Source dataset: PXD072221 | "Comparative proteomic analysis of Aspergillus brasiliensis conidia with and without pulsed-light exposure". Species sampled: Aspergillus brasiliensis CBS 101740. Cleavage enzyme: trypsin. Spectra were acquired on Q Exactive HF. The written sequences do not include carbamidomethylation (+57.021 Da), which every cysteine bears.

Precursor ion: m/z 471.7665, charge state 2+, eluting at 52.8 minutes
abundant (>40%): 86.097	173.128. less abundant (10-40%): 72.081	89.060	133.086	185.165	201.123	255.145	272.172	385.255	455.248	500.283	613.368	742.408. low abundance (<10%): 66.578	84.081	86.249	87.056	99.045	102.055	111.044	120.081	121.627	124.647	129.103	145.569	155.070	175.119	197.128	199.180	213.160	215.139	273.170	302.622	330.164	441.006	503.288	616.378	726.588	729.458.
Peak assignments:
- y1, 175.12
- y2, 272.17
- y3, 385.26
- y4, 500.28
- y5, 613.37
- y6, 742.41
- b2, 201.12
- b3, 330.16
- y2-17, 255.15
- a2, 173.13
- immonium L/I, 86.10
- immonium E, 102.06
Best hit: SLELDLPR
Confidence: 0.99
PTMs: none | Theoretical neutral mass: 941.5182 Da | Backbone bonds with an ion: 6 of 7 | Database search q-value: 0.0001 | Organism: Aspergillus brasiliensis | Observed mass: 941.518 Da | Residues whose order the peaks leave open: S1-L2